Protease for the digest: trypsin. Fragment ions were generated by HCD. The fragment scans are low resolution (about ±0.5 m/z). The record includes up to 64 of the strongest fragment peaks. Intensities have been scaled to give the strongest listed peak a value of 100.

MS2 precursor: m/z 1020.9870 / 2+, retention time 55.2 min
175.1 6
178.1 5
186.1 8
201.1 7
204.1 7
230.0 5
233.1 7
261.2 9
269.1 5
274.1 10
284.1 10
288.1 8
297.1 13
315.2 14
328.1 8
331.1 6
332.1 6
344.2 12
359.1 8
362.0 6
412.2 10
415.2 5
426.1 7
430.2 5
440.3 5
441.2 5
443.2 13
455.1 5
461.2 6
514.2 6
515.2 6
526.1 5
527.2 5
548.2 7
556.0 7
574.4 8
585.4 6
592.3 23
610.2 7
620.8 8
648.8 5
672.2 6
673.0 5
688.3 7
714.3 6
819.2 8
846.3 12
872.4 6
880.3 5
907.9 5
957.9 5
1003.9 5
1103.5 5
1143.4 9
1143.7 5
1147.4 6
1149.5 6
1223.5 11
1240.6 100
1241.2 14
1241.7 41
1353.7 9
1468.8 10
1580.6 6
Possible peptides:
1. EGQEEDIPPVTC[+57.0215]VQNGLR (confidence 0.90)
Elemental formula: C84H137N25O32S
Error: +0.6 ppm
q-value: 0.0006
Observed mass: 2039.959 Da
Marked peaks:
* 175.1 = y1
* 288.1 = y2
* 297.1 = b3-H2O
* 315.2 = b3
* 328.1 = y3-NH3
* 426.1 = b4-H2O
* 556.0 = b5-NH3
* 620.8 = y11^2
* 688.3 = b6
* 846.3 = y7
* 880.3 = b8-H2O
* 1143.4 = y10
* 1223.5 = y11-NH3
* 1240.6 = y11
* 1353.7 = y12
* 1468.8 = y13